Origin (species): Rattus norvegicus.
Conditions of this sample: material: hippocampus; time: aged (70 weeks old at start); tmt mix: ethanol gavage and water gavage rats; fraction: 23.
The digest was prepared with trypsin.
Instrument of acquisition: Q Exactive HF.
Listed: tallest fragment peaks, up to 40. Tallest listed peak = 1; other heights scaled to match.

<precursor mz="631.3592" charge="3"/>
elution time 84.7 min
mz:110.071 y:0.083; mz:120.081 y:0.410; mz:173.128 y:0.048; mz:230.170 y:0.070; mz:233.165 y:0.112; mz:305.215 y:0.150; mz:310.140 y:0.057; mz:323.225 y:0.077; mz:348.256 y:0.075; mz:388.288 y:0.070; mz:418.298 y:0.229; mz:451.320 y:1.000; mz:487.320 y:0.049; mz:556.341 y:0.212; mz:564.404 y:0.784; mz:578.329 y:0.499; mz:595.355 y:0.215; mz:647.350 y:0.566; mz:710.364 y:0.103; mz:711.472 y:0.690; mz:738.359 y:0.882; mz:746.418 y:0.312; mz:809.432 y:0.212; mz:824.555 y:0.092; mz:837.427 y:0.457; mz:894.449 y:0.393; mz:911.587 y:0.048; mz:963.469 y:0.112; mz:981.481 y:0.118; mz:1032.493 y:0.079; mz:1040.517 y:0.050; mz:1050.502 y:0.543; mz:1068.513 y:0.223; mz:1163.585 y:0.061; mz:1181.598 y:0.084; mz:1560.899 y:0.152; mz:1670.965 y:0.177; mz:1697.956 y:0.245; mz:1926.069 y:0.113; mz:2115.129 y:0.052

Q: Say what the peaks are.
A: y1+ at 451.320 | b3+ at 738.359 | y2+ at 564.404 | y3+ at 711.472 | b7-H2O+ at 1050.502 | b2+ at 578.329 | b4+ at 837.427 | immonium F at 120.081 | b5+ at 894.449 | b1+ at 418.298 | b7+ at 1068.513 | a4+ at 809.432 | intact tag at 305.215 | b6+ at 981.481 | b6-H2O+ at 963.469 | a3+ at 710.364 | y4+ at 824.555 | b8+ at 1181.598 | b8-H2O+ at 1163.585 | a7+ at 1040.517 | y5+ at 911.587

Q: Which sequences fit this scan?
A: [+304.2071]-LC[+57.0215]C[+57.0215]VGSSLFLK[+304.2071]
Estimated confidence: 0.99
Close rivals: none

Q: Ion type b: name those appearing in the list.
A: b1, b2, b3, b4, b5, b6, b7 and b8.